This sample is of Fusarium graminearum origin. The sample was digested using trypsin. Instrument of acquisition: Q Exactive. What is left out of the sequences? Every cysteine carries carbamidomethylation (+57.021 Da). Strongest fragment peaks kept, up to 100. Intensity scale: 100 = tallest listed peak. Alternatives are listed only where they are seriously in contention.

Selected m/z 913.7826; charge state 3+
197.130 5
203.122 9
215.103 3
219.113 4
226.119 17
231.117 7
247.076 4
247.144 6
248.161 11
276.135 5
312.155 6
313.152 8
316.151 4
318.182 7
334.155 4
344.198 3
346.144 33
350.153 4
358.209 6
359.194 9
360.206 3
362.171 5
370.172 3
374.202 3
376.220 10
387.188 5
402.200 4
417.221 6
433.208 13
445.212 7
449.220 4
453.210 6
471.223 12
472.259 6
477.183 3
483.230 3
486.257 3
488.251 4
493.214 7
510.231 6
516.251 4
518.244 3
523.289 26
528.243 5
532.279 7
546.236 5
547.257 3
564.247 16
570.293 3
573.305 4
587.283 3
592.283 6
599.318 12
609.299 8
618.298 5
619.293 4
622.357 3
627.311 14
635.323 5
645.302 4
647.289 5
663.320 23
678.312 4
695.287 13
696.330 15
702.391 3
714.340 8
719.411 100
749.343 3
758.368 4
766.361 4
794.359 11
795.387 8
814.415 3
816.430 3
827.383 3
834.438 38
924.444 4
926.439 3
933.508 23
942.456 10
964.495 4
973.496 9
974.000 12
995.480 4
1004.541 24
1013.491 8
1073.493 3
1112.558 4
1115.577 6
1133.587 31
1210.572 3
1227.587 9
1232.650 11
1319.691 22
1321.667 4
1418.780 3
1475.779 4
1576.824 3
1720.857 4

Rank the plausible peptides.
VMDVFAMPQSGTGVSVEAVDPVFQTK
Probability correct: 99%

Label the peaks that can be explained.
PV internal	197.130
a2	203.122
DV internal	215.103
FA internal	219.113
PQ internal	226.119
b2	231.117
MD internal	247.076
VF internal	247.144
y2	248.161
FQ internal	276.135
VDP internal	312.155
PQS internal	313.152
SVE internal	316.151
VFA internal	318.182
PVF internal	344.198
b3	346.144
FAM internal	350.153
y3-H2O	358.209
y3-NH3	359.194
y6++	360.206
DVF internal	362.171
PQSG internal	370.172
y3	376.220
SVEA internal	387.188
DVFA internal	433.208
b4	445.212
VFAM internal	449.220
PQSGT internal	471.223
PVFQ internal	472.259
MDVF internal	493.214
y4	523.289
PQSGTG internal	528.243
PVFQT internal	573.305
b5	592.283
y5	622.357
a6	635.323
b6-H2O	645.302
b6	663.320
y6	719.411
a7	766.361
b7	794.359
y7-H2O	816.430
y7	834.438
y8	933.508
y19-H2O++	964.495
y19++	973.496
y19++ M+1	974.000
y9	1004.541
y10-H2O	1115.577
y10	1133.587
y11	1232.650
y12	1319.691
y14	1475.779
y15	1576.824

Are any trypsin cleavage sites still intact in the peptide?
The peptide contains none.

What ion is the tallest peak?
That peak, m/z 719.411, is y6: the last 6 residues (PVFQTK), charge 1+.

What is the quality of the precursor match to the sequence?
The computed m/z is 913.7838; the error is therefore -1.3 ppm.